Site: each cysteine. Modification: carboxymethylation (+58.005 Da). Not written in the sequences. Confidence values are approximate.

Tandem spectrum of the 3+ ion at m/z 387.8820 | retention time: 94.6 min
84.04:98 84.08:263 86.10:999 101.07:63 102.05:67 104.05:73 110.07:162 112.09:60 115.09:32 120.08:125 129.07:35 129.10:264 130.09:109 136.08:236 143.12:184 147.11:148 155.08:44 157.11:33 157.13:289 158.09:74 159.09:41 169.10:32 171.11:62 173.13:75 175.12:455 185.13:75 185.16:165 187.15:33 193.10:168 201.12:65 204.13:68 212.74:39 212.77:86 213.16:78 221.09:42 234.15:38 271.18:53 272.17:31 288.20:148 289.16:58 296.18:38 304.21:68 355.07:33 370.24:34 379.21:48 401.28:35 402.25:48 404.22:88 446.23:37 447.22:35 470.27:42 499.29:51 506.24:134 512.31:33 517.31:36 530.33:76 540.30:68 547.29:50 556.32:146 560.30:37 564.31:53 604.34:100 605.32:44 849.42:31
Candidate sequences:
#1 RRPFVGCLR [98%]
Chemical formula: C50H84N18O12S
Theoretical neutral mass: 1160.6237 Da
Precursor mass error: +0.4 ppm
Explained intensity: 35%
Backbone bonds with an ion: 5 of 8
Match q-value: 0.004
Matched peaks:
86.10: imm(L/I)
112.09: imm(R-NH3)
120.08: imm(F)
157.11: b2²⁺
158.09: y1-NH3
175.12: y1
271.18: y2-NH3
288.20: y2
296.18: b2-NH3
506.24: y4
540.30: b4-NH3
605.32: y5
849.42: y7
Apparently also in the isolation window: GYGPLGGR, charge 2, m/z 388.71; its peaks: b2 221.09, y3 289.16, y4 402.25, y5 499.29, y6 556.32

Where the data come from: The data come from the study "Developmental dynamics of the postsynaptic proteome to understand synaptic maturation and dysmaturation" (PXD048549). The study covers Callithrix jacchus and Mus musculus. The sample: health: normal; time: adult; extract: postsynaptic density fraction. Digestion enzyme: trypsin. Acquisition details: instrument Q Exactive HF-X, fragmentation HCD.